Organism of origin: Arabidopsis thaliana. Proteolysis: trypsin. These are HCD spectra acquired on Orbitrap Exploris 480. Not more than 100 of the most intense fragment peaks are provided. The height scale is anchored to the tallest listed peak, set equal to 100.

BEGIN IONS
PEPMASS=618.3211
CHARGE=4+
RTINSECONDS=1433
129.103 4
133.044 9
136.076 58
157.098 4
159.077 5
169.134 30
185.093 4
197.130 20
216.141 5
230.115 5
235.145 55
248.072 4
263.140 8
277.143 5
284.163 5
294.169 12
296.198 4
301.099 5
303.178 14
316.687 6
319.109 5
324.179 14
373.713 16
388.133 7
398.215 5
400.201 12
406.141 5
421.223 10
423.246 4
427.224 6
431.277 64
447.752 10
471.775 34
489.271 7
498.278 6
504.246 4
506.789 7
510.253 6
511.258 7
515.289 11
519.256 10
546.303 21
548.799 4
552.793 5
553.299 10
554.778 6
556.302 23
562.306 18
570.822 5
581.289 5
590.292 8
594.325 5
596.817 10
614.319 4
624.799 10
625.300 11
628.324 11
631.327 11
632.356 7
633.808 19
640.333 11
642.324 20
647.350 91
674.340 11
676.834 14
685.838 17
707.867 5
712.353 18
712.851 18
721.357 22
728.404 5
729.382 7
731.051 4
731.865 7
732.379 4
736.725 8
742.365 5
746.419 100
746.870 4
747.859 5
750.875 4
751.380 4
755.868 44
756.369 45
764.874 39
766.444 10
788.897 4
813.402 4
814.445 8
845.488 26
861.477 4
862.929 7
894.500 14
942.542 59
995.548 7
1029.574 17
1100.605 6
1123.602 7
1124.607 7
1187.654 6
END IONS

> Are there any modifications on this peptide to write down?
Yes, the peptide has carbamidomethylation on C10.

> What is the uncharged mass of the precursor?
That works out to 2469.255 Da: (m/z − 1.00728) × 4.

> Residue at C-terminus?
Lysine, K.

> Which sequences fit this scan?
YVHRPLQTQC(cam)SASPVVTDQRK - 0.99

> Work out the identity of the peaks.
129.103 y1-H2O | 133.044 Imm-C(cam) | 136.076 Imm-Y | 157.098 internal-SP-CO | 159.077 internal-SA | 169.134 internal-PV-CO | 185.093 internal-SP | 197.130 internal-PV | 216.141 y3²⁺ | 230.115 internal-QT | 235.145 a2 | 248.072 internal-C(cam)S | 263.140 b2 | 284.163 internal-SPV | 294.169 internal-HR | 296.198 internal-PVV | 301.099 internal-C(cam)SA-H2O | 319.109 internal-C(cam)SA | 324.179 y5²⁺ | 373.713 y6²⁺ | 400.201 b3 | 406.141 internal-C(cam)SAS | 423.246 y7²⁺ | 431.277 y3 | 447.752 b7²⁺ | 471.775 y8²⁺ | 489.271 b8-H2O²⁺ | 498.278 b8²⁺ | 510.253 b13³⁺ | 515.289 y9²⁺ | 546.303 y4 | 552.793 y19⁴⁺ | 553.299 b9-H2O²⁺ | 556.302 b4 | 562.306 b9²⁺ | 594.325 y11²⁺ | 633.808 b10-NH3²⁺ | 640.333 internal-PVVTDQ | 642.324 b10²⁺ | 647.350 y5 | 674.340 y12²⁺ | 676.834 b11-H2O²⁺ | 685.838 b11²⁺ | 712.353 b12-H2O²⁺ | 712.851 b12-NH3²⁺ | 721.357 b12²⁺ | 728.404 y6-H2O | 736.725 y19³⁺ | 746.419 y6 | 755.868 b13-H2O²⁺ | 756.369 b13-H2O²⁺ isotope | 764.874 b13²⁺ | 766.444 b6 | 788.897 y14²⁺ | 813.402 b14²⁺ | 845.488 y7 | 862.929 b15²⁺ | 894.500 b7 | 942.542 y8 | 995.548 b8 | 1029.574 y9 | 1100.605 y10 | 1123.602 b9 | 1124.607 b9 isotope | 1187.654 y11